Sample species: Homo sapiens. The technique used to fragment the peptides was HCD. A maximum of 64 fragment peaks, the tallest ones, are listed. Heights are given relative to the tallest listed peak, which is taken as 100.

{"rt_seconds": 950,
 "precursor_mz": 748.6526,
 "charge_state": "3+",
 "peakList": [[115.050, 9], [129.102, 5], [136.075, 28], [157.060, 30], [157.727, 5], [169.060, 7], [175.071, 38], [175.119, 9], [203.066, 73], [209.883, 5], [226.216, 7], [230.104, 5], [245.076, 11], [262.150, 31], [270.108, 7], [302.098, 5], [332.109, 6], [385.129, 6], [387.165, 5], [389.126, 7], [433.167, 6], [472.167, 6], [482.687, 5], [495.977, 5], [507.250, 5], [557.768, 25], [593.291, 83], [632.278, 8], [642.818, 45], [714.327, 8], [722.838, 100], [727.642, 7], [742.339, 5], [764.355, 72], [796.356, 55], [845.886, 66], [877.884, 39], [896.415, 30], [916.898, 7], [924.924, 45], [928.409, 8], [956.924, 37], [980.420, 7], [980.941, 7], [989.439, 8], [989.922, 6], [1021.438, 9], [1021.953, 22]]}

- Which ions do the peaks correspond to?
  175.119 y1 +R
262.150 y2 +S
507.250 y9^2
557.768 y10^2 +T
593.291 y11^2 +A
642.818 y12^2 +V
722.838 y13^2 +C[Carbamidomethyl]
796.356 y14^2 +M[Oxidation]
877.884 y15^2 +Y
928.409 y16^2 +T
956.924 y17^2 +G
1021.438 y18^2 +E
203.066 b2 +SD
332.109 b3 +E
389.126 b4 +G
714.327 y13-NH3^2
764.355 y14-CH4SO^2
845.886 y15-CH4SO^2
896.415 y16-CH4SO^2
924.924 y17-CH4SO^2
989.439 y18-CH4SO^2
472.167 b5-H2O
175.071 a2
245.076 DE internal
302.098 DEG internal
136.075 immonium Y

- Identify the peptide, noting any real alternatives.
  1) SDEGTYM[Oxidation]C[Carbamidomethyl]VATNSAGHRESR [0.99]

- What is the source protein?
  Roundabout homolog 4 (ROBO4, Q8WZ75), residues 200 to 219.

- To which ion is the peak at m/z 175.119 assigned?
  You are looking at y1 at m/z 175.119, which corresponds to the last residue (R), charge 1+.